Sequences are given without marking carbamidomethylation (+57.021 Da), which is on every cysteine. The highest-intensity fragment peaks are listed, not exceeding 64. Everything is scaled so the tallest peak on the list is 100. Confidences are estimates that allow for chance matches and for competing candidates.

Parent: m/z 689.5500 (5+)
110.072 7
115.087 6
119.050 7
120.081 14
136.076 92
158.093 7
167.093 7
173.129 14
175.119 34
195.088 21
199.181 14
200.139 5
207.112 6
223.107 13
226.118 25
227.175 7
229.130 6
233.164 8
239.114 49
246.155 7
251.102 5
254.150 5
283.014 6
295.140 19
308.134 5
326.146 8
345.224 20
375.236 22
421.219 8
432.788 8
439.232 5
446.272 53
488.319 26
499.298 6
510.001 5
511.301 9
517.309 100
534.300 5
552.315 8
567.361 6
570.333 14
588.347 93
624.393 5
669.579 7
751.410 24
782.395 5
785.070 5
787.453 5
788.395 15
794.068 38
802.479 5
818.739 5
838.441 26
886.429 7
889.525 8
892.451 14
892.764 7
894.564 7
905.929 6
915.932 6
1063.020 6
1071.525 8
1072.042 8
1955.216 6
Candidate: THSLLGSGTTEENKENDLRPSLPQSYAATVAR picked at isotope +1, probability 0.80
Interpreted peaks: {"110.07": "H immonium", "136.08": "Y immonium", "158.09": "y(1)-NH3", "175.12": "y(1)", "199.18": "int(LL-CO)", "223.11": "int(SY-CO)", "226.12": "int(PQ)", "227.18": "int(LL)", "229.13": "y(2)-NH3", "239.11": "b(2)", "246.16": "y(2)", "251.10": "int(SY)", "308.13": "b(3)-H2O", "326.15": "b(3)", "345.22": "y(3)", "421.22": "b(4)-H2O", "439.23": "b(4)", "446.27": "y(4)", "499.30": "y(5)-H2O", "517.31": "y(5)", "534.30": "b(5)-H2O", "552.32": "b(5)", "570.33": "y(6)-H2O", "588.35": "y(6)", "751.41": "y(7)", "794.07": "b(22)^3+", "838.44": "y(8)"}

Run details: Sample source (organism): Homo sapiens. Proteolysis was carried out with trypsin. Fragmentation | HCD.